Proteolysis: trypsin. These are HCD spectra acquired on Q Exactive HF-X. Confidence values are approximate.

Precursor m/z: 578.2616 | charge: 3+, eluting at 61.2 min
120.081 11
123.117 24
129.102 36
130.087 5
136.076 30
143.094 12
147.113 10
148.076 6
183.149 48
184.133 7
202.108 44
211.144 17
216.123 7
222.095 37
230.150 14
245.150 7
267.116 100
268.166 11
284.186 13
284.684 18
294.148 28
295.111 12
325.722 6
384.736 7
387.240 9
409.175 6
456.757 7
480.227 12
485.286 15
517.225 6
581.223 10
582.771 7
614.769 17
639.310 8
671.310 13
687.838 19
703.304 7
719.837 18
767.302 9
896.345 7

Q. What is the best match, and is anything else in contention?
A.
  MYPLGFKEWGDDM(ox)K (prob. 99%)

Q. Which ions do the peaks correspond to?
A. 120.08 immonium F; 129.10 y1-H2O; 130.09 y1-NH3; 136.08 immonium Y; 147.11 y1; 183.15 int. PL-CO; 211.14 int. PL; 230.15 y2-CH4SO; 267.12 a2; 268.17 int. PLG; 294.15 y2; 295.11 b2; 409.18 y3; 480.23 y12+++; 517.23 y5-CH4SO; 581.22 y5; 582.77 y10-CH4SO++; 614.77 y10++; 639.31 y11-CH4SO++; 671.31 y11++; 687.84 y12-CH4SO++; 703.30 y6-CH4SO; 719.84 y12++; 767.30 y6; 896.35 y7